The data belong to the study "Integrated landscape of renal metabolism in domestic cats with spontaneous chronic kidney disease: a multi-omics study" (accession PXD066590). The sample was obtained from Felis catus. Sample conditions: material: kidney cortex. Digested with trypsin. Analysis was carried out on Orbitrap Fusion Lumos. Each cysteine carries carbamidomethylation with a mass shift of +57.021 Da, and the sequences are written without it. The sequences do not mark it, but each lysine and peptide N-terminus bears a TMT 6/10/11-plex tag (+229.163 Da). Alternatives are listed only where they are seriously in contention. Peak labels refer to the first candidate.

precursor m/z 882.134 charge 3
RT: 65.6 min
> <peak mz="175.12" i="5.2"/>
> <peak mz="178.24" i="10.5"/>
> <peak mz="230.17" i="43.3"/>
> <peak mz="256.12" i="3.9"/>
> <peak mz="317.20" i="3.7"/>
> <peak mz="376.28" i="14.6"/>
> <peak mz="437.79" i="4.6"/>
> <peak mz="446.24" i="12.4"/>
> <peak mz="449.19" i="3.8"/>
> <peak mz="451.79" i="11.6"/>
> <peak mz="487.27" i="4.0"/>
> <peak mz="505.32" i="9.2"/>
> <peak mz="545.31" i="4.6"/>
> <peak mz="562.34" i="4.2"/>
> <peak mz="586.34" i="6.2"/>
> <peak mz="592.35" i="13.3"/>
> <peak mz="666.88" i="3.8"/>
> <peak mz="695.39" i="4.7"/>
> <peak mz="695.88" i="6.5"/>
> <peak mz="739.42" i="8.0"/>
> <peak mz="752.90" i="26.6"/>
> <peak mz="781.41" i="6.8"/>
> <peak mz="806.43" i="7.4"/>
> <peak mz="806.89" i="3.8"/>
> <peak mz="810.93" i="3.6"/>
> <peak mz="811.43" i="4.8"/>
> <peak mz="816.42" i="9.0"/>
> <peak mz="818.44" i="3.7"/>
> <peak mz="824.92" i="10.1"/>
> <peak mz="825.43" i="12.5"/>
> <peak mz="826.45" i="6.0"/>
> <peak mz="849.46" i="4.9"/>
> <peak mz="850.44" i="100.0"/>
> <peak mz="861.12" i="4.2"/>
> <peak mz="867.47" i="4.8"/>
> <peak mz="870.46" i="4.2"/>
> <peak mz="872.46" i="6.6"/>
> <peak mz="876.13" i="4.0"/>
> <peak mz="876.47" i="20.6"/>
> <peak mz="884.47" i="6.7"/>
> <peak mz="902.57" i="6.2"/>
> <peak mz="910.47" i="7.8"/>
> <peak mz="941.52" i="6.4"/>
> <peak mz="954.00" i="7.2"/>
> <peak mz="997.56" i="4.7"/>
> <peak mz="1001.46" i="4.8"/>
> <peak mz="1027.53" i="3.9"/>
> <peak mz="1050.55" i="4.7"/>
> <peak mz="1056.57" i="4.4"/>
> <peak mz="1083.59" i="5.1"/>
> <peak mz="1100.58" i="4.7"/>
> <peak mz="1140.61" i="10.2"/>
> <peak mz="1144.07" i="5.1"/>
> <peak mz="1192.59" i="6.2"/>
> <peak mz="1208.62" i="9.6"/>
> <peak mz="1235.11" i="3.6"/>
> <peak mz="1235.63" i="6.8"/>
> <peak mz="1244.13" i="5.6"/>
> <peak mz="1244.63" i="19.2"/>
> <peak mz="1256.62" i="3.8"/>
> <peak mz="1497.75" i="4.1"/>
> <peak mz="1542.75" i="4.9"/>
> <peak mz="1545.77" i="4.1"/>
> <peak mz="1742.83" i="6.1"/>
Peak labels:
376.28 y1+
505.32 y2+
592.35 y3+
739.42 y4+
826.45 y5+
1083.59 y8+
1140.61 y9+
1742.83 y15+
1050.55 y16++
317.20 b1+
446.24 b2+
545.31 b3+
902.57 b4+
451.79 b4++
695.39 b9++
752.90 b10++
781.41 b11++
824.92 b12++
872.46 b13-H2O++
876.13 precursor-H2O+++
876.47 precursor-NH3+++
230.17 intact tag
695.88 b9++ isotope
825.43 b12++ isotope
Peptide call: SEVKPSSSEDGSLGSFSEK (secure, 99%)
Mods: only the fixed ones | Share of listed intensity explained: 45% | Bond coverage: 13 of 18 | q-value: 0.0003 | From protein: ER membrane protein complex subunit 1 (EMC1, A0ABI7ZPV3) | Location: 364-382 | Species: Felis catus | Neutral mass: 2643.380 Da